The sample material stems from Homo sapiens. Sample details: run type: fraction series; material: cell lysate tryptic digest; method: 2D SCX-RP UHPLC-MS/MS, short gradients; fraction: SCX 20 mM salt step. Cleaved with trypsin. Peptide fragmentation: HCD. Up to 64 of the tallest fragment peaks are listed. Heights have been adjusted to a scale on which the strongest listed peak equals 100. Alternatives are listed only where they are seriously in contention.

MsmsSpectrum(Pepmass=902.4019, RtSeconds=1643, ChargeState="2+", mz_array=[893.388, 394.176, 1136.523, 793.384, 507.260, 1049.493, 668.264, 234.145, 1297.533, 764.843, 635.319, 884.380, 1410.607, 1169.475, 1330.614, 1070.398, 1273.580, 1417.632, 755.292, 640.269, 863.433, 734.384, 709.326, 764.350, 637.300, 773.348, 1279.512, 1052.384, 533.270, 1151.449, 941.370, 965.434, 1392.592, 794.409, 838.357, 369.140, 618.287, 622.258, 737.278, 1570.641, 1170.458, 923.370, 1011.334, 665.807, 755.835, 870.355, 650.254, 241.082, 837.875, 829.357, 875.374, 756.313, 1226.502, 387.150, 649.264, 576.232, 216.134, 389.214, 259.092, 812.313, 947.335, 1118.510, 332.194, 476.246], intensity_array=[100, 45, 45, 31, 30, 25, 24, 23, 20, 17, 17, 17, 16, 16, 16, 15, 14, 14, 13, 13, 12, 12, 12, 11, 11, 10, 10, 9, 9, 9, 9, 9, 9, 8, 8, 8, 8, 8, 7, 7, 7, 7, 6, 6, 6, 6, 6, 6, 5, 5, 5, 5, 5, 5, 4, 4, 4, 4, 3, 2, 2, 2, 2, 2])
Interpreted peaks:
234.145: y2 +SK
394.176: y3 +C(cam)
507.260: y4 +L
635.319: y5 +Q
734.384: y6 +V
863.433: y7 +E
1049.493: y9 +GE
1136.523: y10 +S
1273.580: y11 +H
637.300: y11(2+)
1330.614: y12 +G
665.807: y12(2+)
1417.632: y13 +S
709.326: y13(2+)
773.348: y14(2+) +Q
837.875: y15(2+) +E
259.092: b2 +EE
387.150: b3 +Q
668.264: b6 +SGH
755.292: b7 +S
812.313: b8 +G
941.370: b9 +E
1070.398: b10 +E
1169.475: b11 +V
1297.533: b12 +Q
649.264: b12(2+)
1410.607: b13 +L
1570.641: b14 +C(cam)
829.357: b15(2+) +S
216.134: y2-18
618.287: y5-17
1118.510: y10-18
764.350: y14-18(2+)
764.843: y14-17(2+)
241.082: b2-18
369.140: b3-18
650.254: b6-18
737.278: b7-18
1052.384: b10-18
1151.449: b11-18
576.232: b11-18(2+)
1279.512: b12-18
640.269: b12-18(2+)
1392.592: b13-18
893.388: p-18(2+)
Assignment: EEQSGHSGEEVQLC(cam)SK
Estimated confidence: almost certain
PTMs: carbamidomethylation on C14 | Theoretical neutral mass: 1802.7741 Da | Matched intensity: 82% | From protein: Putative RNA polymerase II subunit B1 CTD phosphatase RPAP2 (RPAP2, Q8IXW5) | Location: 172-187 | Taxon: Homo sapiens | Neutral mass: 1802.789 Da | Order taken from the database: none